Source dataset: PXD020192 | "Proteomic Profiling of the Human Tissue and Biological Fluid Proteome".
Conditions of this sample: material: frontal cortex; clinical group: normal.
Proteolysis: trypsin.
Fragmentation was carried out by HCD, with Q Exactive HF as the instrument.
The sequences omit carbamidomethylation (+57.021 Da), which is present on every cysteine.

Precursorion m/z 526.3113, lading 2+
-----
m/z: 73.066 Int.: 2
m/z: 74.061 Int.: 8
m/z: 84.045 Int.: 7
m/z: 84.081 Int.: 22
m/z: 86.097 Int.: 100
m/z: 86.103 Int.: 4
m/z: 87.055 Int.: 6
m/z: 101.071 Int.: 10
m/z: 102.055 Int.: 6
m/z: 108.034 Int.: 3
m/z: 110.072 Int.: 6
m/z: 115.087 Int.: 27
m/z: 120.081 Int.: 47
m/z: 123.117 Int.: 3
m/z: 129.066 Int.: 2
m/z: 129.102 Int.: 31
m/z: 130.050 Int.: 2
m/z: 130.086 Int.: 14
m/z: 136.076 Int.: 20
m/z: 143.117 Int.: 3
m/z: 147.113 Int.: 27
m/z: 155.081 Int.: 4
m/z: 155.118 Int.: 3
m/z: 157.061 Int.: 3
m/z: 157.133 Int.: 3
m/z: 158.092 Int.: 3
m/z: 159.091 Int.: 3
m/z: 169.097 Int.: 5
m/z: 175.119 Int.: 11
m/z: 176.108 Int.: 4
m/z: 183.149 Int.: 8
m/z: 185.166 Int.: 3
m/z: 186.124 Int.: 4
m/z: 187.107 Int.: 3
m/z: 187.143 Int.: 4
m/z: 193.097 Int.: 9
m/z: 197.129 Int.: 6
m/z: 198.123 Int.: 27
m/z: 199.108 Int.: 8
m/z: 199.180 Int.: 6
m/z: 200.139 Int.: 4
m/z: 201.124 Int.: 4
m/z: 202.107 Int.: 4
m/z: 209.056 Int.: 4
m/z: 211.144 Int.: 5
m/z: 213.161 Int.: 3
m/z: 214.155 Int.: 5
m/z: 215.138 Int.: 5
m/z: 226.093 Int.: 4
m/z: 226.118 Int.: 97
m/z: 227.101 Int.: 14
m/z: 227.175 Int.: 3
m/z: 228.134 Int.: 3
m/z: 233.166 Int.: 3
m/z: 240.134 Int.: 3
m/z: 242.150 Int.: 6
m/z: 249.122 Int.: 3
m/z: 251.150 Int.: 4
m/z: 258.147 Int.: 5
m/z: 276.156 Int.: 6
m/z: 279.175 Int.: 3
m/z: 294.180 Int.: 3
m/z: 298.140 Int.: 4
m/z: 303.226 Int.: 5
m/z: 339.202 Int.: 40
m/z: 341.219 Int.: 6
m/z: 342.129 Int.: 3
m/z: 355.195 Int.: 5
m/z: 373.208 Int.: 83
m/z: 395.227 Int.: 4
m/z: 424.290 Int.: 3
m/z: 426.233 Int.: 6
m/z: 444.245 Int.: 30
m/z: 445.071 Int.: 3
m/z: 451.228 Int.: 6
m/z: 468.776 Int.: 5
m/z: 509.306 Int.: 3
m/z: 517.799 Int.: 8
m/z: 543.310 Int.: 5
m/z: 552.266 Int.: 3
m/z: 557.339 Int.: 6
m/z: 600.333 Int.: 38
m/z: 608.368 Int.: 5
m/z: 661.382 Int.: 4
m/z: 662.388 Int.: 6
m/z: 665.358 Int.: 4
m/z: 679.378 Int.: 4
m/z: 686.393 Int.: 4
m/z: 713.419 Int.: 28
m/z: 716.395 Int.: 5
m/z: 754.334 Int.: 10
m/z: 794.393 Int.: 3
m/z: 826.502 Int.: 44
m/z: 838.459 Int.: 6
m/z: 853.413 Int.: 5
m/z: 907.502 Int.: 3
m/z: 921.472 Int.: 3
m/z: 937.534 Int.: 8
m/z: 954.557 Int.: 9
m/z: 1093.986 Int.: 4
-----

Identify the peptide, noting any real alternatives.
PQLIGVAPEK [strong]; PQLLGVAPEK [very weak]
Leucine and isoleucine cannot be told apart here.

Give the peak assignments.
147.113 y1; 276.156 y2; 373.208 y3; 444.245 y4; 543.310 y5; 600.333 y6; 713.419 y7; 826.502 y8; 954.557 y9; 226.118 b2; 339.202 b3; 509.306 b5; 129.102 y1-H2O; 130.086 y1-NH3; 258.147 y2-H2O; 355.195 y3-H2O; 426.233 y4-H2O; 937.534 y9-NH3; 468.776 y9-H2O++; 662.388 b7-NH3; 198.123 a2; 517.799 p-NH3++; 169.097 internal-AP; 199.108 internal-PE-CO; 199.180 internal-LI-CO; 214.155 internal-QL-CO; 227.101 internal-PE; 227.175 internal-LI; 228.134 internal-GVA; 242.150 internal-QL; 298.140 internal-APE; 341.219 internal-IGVA; 84.045 immonium E-H2O; 84.081 immonium K-NH3; 86.097 immonium L/I; 101.071 immonium Q; 102.055 immonium E

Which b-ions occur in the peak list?
b2, b3 and b5.

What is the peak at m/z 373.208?
m/z 373.208: y3, the last 3 residues (PEK), charge 1+.

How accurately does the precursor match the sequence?
Expected m/z 526.3109; deviation +0.7 ppm.